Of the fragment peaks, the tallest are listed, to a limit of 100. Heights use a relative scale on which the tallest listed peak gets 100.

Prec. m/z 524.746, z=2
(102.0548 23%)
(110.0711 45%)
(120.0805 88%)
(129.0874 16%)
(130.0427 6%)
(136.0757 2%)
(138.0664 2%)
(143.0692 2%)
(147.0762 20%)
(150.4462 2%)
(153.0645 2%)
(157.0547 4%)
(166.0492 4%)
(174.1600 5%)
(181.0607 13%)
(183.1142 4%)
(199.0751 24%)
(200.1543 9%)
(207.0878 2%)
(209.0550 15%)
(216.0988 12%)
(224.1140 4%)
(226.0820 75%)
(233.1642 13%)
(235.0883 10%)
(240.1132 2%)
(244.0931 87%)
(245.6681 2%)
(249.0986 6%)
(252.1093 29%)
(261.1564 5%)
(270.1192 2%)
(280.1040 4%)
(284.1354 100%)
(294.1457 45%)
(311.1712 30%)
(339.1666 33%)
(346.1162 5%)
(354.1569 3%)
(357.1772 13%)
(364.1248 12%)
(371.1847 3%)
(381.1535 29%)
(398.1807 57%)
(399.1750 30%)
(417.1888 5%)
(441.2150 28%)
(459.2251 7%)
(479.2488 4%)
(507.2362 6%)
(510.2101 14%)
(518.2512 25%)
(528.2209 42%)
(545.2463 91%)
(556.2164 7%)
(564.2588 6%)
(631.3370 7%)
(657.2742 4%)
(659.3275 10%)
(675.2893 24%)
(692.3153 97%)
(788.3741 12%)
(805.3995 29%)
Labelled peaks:
y1 +Q: 147.0762
y2 +H: 284.1354
y3 +N: 398.1807
y4 +F: 545.2463
y5 +F: 692.3153
y6 +L: 805.3995
b2 +EN: 244.0931
b3 +L: 357.1772
y3-NH3: 381.1535
y4-NH3: 528.2209
y5-NH3: 675.2893
y6-NH3: 788.3741
b2-H2O: 226.0820
b3-H2O: 339.1666
a1: 102.0548
a2: 216.0988
internal NH-CO: 224.1140
internal NH: 252.1093
internal FNH: 399.1750
imm(H): 110.0711
imm(F): 120.0805
Peptide call: ENLFFNHQ
Estimated confidence: near certain
Matched intensity: 72%; Backbone bonds with an ion: 6 of 7; Termini: one end was not made by the enzyme

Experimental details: Protein cleavage by trypsin.